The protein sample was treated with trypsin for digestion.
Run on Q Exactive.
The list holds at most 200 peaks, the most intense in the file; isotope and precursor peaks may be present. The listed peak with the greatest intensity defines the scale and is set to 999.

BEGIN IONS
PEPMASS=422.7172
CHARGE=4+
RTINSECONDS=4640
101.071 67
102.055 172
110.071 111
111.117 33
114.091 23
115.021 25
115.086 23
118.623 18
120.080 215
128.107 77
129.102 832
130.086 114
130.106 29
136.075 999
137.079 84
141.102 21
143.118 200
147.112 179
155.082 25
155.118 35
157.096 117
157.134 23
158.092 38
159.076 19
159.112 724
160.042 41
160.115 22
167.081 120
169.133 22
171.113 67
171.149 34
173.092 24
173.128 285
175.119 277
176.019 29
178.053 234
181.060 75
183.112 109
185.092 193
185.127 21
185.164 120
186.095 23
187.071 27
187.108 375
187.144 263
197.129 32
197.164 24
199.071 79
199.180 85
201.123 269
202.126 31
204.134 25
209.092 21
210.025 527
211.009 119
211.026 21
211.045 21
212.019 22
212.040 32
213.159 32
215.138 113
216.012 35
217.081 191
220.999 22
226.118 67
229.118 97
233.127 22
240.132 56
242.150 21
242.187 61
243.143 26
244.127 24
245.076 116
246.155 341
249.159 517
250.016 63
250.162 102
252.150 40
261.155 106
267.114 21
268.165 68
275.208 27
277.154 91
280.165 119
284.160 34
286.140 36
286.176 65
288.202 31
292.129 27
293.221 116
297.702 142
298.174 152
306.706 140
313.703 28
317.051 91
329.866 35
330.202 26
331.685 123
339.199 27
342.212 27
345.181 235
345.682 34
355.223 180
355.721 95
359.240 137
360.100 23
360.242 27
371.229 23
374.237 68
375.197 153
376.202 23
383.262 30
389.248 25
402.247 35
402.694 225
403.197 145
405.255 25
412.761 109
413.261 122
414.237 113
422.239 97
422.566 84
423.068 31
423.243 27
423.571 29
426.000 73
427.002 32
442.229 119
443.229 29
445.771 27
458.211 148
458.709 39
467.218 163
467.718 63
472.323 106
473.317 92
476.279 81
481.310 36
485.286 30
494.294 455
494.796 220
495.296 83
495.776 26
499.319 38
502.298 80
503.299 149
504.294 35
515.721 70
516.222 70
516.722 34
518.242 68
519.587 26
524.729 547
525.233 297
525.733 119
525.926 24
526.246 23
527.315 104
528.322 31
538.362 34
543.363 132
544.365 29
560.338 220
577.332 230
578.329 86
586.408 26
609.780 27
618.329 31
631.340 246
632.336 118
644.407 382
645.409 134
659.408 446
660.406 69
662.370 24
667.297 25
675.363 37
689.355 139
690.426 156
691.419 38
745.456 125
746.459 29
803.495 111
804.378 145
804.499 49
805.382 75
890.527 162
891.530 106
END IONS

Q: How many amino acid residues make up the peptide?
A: It contains 15 residues.

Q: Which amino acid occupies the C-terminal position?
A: R, arginine.

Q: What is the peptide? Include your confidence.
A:
1. LKLDGLDEDGEKEAR (confident, 99%)

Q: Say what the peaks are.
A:
524.729	y9^2
246.155	y2
525.233	y9^2 isotope
175.119	y1
345.181	y6^2
402.694	y7^2
102.055	imm(E)
467.218	y8^2
375.197	y3
458.211	y8-H2O^2
804.378	y7
403.197	y7^2 isotope
689.355	y6
525.733	y9^2 2nd isotope
527.315	b5
805.382	y7 isotope
515.721	y9-H2O^2
516.222	y9-NH3^2
467.718	y8^2 isotope
242.187	b2
252.150	y4^2
458.709	y8-H2O^2 isotope
499.319	a5
158.092	y1-NH3
345.682	y6^2 isotope
516.722	y9-NH3^2 isotope
528.322	b5 isotope
485.286	y4-H2O
609.780	y11^2
243.143	y4-H2O^2
667.297	y12^2
376.202	y3 isotope
169.133	b3-H2O^2

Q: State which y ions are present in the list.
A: y1, y2, y3, y4, y6, y7, y8, y9, y11 and y12.